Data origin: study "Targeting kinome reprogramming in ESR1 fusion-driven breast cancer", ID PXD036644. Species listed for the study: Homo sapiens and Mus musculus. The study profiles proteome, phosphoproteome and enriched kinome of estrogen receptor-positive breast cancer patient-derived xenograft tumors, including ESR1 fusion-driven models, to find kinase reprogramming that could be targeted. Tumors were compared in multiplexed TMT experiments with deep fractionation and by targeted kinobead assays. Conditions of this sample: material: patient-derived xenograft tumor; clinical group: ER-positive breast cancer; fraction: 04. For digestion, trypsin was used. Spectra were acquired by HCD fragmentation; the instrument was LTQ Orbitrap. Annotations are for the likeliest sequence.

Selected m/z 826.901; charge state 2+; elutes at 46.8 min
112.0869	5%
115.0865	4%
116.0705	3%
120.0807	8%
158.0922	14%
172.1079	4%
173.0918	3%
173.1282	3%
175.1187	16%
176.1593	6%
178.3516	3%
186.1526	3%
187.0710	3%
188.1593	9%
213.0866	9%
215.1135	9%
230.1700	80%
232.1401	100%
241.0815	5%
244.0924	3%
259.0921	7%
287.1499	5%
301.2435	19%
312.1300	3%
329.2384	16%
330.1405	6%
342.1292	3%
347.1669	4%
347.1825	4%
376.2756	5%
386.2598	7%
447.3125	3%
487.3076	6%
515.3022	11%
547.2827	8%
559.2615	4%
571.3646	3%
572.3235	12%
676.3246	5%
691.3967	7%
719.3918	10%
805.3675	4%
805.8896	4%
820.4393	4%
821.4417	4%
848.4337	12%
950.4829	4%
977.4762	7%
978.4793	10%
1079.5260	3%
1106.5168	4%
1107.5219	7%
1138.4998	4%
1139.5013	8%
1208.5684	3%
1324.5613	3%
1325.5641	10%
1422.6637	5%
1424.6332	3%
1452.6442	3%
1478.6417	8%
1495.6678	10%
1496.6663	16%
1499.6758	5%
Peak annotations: 175.1187 y1, 232.1401 y2, 347.1669 y3, 547.2827 y5, 676.3246 y6, 805.3675 y7, 1138.4998 y10, 1324.5613 y12, 329.2384 b1, 386.2598 b2, 515.3022 b3, 572.3235 b4, 719.3918 b5, 848.4337 b6, 977.4762 b7, 1106.5168 b8, 158.0922 y1-NH3, 215.1135 y2-NH3, 330.1405 y3-NH3, 301.2435 a1, 487.3076 a3, 691.3967 a5, 820.4393 a6, 187.0710 internal GE, 241.0815 internal EE-H2O, 244.0924 internal GEG, 259.0921 internal EE, 112.0869 immonium R-NH3, 120.0807 immonium F, 230.1700 cleaved tag, 821.4417 a6 isotope
Hits:
1. [TMT6plex]-VGEGFEEETVDGR	0.99
Share of listed intensity explained: 69%
Cleavages seen: 11 of 12
Precursor neutral mass: 1651.787 Da